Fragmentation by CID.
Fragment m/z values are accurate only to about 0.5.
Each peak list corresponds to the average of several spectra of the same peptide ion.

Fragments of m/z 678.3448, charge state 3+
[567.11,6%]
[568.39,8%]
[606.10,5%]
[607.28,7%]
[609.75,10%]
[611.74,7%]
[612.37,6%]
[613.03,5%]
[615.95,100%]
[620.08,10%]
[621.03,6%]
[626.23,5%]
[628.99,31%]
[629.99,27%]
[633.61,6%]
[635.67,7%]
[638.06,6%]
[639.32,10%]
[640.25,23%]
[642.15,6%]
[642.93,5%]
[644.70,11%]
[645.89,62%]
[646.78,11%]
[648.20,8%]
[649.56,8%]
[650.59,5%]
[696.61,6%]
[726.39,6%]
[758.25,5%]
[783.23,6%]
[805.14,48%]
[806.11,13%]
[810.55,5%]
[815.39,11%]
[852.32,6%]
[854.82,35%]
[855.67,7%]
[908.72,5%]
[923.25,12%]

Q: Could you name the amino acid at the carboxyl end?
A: Residue: lysine (K).

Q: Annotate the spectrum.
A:
mz,ion
810.55,y7
805.14,y14²⁺
854.82,y15²⁺ +V
923.25,y16²⁺ +H
615.95,y16³⁺
644.70,y17³⁺ +S
612.37,b11²⁺

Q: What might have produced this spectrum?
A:
* TSHVAQIYGHEDNIHLAK (confidence 0.99)

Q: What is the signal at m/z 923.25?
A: For m/z 923.25, the assignment is y16²⁺: the last 16 residues (HVAQIYGHEDNIHLAK), charge 2+.

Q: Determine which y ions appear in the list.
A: y7, y14, y15, y16 and y17.